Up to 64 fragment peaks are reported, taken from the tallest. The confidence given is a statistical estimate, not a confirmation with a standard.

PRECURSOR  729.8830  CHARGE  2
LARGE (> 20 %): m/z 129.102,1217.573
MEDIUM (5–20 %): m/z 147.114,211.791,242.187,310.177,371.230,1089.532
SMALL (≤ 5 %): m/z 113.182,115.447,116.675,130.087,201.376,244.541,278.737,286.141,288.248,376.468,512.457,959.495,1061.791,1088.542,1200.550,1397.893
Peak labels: y(1) +K 147.114 | y(2) +Y 310.177 | y(8) 959.495 | y(9) +E 1088.542 | y(10) +E 1217.573 | b(2) +IK 242.187 | b(3) +E 371.230 | y(1)-H2O 129.102 | y(1)-NH3 130.087 | y(10)-NH3 1200.550
Peptide: IKEELNGHEVYK
Confidence: high
Calculated monoisotopic mass: 1457.7514 Da | Mass error: +0.0 ppm | Cleavages seen: 5 of 11 | Taxon: Bacillus subtilis | Neutral mass: 1457.751 Da

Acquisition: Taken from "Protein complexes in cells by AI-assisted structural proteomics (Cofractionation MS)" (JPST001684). Sampled organism(s): Bacillus subtilis subsp. subtilis str. 168. Conditions of this sample: strain: 168. Enzyme: trypsin. The spectra were recorded on Q Exactive.